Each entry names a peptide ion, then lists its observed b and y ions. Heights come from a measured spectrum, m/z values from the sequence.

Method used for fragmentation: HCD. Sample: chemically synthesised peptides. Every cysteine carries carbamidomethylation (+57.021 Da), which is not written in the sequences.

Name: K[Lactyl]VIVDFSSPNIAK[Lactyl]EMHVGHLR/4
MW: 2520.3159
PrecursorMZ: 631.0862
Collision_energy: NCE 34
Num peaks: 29
175.12 475 y1+
288.20 154 y2+
300.19 642 b2+
359.71 100 y6++
413.28 513 b3+
417.22 43 y10+++
425.23 148 y7++
425.26 99 y3+
482.28 795 y4+
489.75 84 y8++
512.34 171 b4+
525.28 464 y13+++
581.35 438 y5+
589.81 389 y9++
625.33 942 y10++
627.37 561 b5+
681.87 590 y11++
718.41 377 y6+
738.89 515 y12++
774.44 94 b6+
787.42 999 y13++
830.93 111 y14++
849.45 428 y7+
874.45 44 y15++
978.49 522 y8+
1178.61 340 y9+
1249.65 495 y10+
1362.73 93 y11+
1476.77 40 y12+

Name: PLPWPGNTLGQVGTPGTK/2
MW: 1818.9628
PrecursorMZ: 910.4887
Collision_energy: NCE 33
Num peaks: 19
147.11 74 y1+
211.14 336 b2+
308.20 170 b3+
402.23 409 y4+
494.28 81 b4+
503.28 35 y5+
560.30 118 y6+
659.37 69 y7+
663.85 433 y14++
756.89 82 y15++
805.42 139 y16++
844.45 258 y9+
957.54 123 y10+
1058.58 104 y11+
1172.63 40 y12+
1229.65 100 y13+
1326.70 999 y14+
1512.78 68 y15+
1609.83 35 y16+

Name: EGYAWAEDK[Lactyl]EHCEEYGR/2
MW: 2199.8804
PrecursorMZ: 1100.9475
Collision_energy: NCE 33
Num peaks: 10
175.12 249 y1+
187.07 330 b2+
232.14 277 y2+
350.13 999 b3+
395.20 648 y3+
421.17 456 b4+
524.25 287 y4+
607.25 159 b5+
653.29 442 y5+
678.29 275 b6+

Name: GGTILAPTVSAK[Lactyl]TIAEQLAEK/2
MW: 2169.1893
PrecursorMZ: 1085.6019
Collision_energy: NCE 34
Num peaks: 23
147.11 158 y1+
216.10 344 b3+
276.16 69 y2+
329.18 556 b4+
347.19 206 y3+
442.27 209 b5+
460.28 169 y4+
513.30 130 b6+
588.34 231 y5+
717.38 240 y6+
788.41 640 y7+
829.45 52 y15++
901.50 213 y8+
968.54 122 b11+
1002.55 467 y9+
1202.66 334 y10+
1273.70 231 y11+
1360.73 520 y12+
1459.80 147 y13+
1560.85 135 y14+
1657.90 999 y15+
1728.94 233 y16+
1842.02 36 y17+

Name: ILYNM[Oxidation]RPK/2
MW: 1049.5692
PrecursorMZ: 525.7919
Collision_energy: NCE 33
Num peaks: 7
227.18 501 b2+
244.17 209 y2+
412.71 287 y6++
469.25 336 y7++
661.35 203 y5+
824.41 999 y6+
937.49 149 y7+

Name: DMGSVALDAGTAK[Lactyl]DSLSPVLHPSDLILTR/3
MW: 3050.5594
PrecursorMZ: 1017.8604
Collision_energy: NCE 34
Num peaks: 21
175.12 228 y1+
247.07 114 b2+
276.17 57 y2+
304.10 62 b3+
389.25 26 y3+
391.13 43 b4+
490.20 23 b5+
502.33 27 y4+
561.23 26 b6+
615.42 132 y5+
680.90 30 y12++
914.53 377 y8+
1017.57 51 y18++
1018.45 999 b11+
1051.59 175 y9+
1132.12 23 y21++
1164.67 35 y10+
1360.79 149 y12+
1447.83 130 y13+
1560.91 41 y14+
1762.97 28 y16+

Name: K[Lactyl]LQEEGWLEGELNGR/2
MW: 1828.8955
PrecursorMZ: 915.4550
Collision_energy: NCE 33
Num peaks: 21
175.12 292 y1+
232.14 181 y2+
314.21 518 b2+
346.18 200 y3+
442.27 409 b3+
459.27 290 y4+
571.31 100 b4+
588.31 94 y5+
645.33 787 y6+
700.35 65 b5+
757.37 60 b6+
774.37 583 y7+
887.46 603 y8+
1073.54 274 y9+
1130.56 999 y10+
1242.60 90 b10+
1259.60 524 y11+
1371.64 55 b11+
1388.64 480 y12+
1516.70 361 y13+
1629.79 92 y14+

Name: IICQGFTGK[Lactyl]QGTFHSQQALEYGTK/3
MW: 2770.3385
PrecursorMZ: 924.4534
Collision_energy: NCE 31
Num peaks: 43
147.11 364 y1+
227.18 820 b2+
248.16 179 y2+
305.18 514 y3+
468.25 751 y4+
572.29 80 b5+
597.29 589 y5+
631.31 186 y11++
631.81 37 b11++
704.85 33 y12++
710.37 205 y6+
755.37 56 y13++
781.41 164 y7+
783.88 181 y14++
847.91 217 y15++
867.92 322 b15++
877.42 4 b8+
909.47 164 y8+
931.95 7 b16++
947.97 117 y16++
976.48 609 y17++
995.98 25 b17++
1027.00 999 y18++
1037.53 59 y9+
1077.54 63 b9+
1088.04 17 b19++
1100.54 347 y19++
1124.56 431 y10+
1129.05 891 y20++
1193.08 144 y21++
1205.60 14 b10+
1234.09 16 b21++
1261.62 304 y11+
1262.60 11 b22++
1262.62 16 b11+
1273.09 33 y22++
1329.63 10 y23++
1408.69 136 y12+
1566.75 173 y14+
1694.81 55 y15+
1734.83 23 b15+
1862.89 4 b16+
1951.95 6 y17+

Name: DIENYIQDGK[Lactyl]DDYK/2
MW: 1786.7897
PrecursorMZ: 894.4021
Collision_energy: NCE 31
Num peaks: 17
147.11 272 y1+
229.12 999 b2+
310.18 550 y2+
358.16 384 b3+
425.20 177 y3+
520.73 105 y8++
540.23 652 y4+
577.27 596 y9++
635.27 549 b5+
748.35 48 b6+
797.37 462 y6+
876.41 95 b7+
912.39 728 y7+
1040.45 583 y8+
1153.54 553 y9+
1316.60 186 y10+
1430.64 286 y11+

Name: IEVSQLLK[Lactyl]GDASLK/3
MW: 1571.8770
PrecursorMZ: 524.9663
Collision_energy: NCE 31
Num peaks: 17
147.11 779 y1+
243.13 999 b2+
260.20 195 y2+
267.15 195 y5++
342.20 705 b3+
347.23 227 y3+
395.72 175 y7++
418.27 297 y4+
452.26 172 y8++
533.29 80 y5+
557.29 360 b5+
590.31 898 y6+
616.35 149 y11++
670.38 271 b6+
790.43 802 y7+
903.51 202 y8+
1016.60 29 y9+

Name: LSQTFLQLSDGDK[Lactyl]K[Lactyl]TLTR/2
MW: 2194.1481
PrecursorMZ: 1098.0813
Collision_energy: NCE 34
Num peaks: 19
175.12 349 y1+
201.12 67 b2+
276.17 92 y2+
329.18 81 b3+
389.25 112 y3+
430.23 108 b4+
490.30 180 y4+
577.30 119 b5+
690.41 140 y5+
818.44 48 b7+
890.53 494 y6+
1062.58 602 y8+
1177.61 325 y9+
1264.64 999 y10+
1377.72 662 y11+
1505.75 406 b13+
1505.78 406 y12+
1618.86 222 y13+
1765.93 113 y14+